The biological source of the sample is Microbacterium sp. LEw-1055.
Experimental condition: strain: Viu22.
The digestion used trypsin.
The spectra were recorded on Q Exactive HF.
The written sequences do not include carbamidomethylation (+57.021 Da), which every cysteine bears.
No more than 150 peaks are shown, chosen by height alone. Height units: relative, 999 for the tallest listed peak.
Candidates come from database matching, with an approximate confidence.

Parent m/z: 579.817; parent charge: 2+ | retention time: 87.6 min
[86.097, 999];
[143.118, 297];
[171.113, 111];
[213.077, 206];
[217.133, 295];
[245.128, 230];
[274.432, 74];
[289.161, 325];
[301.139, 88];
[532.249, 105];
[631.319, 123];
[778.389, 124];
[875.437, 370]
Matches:
1) GLLPFVQDNR	0.99
Matched intensity: 89% | Backbone bonds with an ion: 6 of 9 | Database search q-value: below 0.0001 | Order not shown by the fragments: G1-L2, Q7-D8, N9-R10
Assigned peaks:
ion	m/z
immonium L/I	86.097
a2	143.118
b2	171.113
PF-CO internal	217.133
PF internal	245.128
y2	289.161
y4	532.249
y5	631.319
y6	778.389
y7	875.437